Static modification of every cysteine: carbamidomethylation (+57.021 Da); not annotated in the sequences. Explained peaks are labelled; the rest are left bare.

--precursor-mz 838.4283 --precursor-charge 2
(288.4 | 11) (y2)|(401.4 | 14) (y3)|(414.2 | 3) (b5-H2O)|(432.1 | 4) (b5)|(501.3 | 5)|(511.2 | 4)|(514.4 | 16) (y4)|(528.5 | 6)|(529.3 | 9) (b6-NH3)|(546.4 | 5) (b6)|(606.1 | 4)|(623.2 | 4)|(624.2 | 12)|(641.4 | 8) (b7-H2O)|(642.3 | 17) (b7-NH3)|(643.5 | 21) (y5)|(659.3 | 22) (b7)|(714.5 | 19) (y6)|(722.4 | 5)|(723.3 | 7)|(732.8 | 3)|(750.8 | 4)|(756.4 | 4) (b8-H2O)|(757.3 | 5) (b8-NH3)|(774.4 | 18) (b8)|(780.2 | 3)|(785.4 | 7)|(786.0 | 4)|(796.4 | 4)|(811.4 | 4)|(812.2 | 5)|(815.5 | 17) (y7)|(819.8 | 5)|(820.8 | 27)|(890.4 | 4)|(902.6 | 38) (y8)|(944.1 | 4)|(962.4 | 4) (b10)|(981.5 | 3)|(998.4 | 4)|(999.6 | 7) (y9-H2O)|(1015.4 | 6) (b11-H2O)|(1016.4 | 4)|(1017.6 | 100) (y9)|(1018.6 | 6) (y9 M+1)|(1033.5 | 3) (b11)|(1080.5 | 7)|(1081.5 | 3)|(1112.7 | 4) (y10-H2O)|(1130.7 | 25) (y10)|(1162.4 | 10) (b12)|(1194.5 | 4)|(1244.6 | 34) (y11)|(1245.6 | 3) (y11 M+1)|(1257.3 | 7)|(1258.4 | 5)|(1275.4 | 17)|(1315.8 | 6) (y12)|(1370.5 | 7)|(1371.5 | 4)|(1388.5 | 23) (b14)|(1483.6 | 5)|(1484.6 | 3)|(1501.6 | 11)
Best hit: ASDSANLDSTAELLLR
How sure: very high
Could also be: none
Monoisotopic mass: 1674.8424 Da
Error: -0.2 ppm
Matched intensity: 69%
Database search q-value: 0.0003
Measured neutral mass: 1674.842 Da
Order not shown by the fragments: A1-S4, L15-R16

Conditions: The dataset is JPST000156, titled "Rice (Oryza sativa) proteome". Organism of origin: Oryza sativa. Sample conditions: material: undifferentiated cultured cells; extract: tryptic digest. The enzyme used for digestion was trypsin. Instrument for these spectra: LTQ Orbitrap. Fragment tolerance: 0.5 m/z.